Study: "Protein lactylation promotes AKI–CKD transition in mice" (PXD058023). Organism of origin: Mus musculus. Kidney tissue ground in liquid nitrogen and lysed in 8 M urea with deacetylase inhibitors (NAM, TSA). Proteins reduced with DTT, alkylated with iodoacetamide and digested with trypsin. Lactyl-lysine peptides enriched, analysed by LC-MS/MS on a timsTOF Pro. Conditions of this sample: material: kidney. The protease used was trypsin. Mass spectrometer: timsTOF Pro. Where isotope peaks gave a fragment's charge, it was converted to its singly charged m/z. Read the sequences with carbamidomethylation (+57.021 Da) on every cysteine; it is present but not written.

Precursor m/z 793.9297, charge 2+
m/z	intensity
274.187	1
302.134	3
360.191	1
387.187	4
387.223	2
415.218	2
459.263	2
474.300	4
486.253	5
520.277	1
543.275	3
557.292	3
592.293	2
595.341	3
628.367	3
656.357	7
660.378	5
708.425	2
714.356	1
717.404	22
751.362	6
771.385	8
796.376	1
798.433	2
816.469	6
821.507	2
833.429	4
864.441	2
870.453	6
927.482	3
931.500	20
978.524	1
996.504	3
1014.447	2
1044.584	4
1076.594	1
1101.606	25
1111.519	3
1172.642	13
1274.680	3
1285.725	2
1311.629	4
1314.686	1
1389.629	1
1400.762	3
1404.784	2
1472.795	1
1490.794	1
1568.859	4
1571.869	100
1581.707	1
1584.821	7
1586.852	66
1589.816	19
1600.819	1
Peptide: VSDLAGLDVGWK(lac)VR (0.75); else none of these (0.25)
Annotation: y(2)+ = 274.19; b(3)+ = 302.13; int SDLA = 387.19; a(4)+ = 387.22; b(4)+ = 415.22; y(3)+ = 474.30; b(5)+ = 486.25; b(6)+ = 543.28; a(7)+ = 628.37; b(7)+ = 656.36; y(4)+ = 660.38; y(5)+ = 717.40; b(8)+ = 771.39; y(6)+ = 816.47; b(9)+ = 870.45; b(10)+ = 927.48; y(7)+ = 931.50; y(8)+ = 1044.58; y(9)+ = 1101.61; y(10)+ = 1172.64; y(11)+ = 1285.73; y(12)+ = 1400.76; parent+ = 1586.85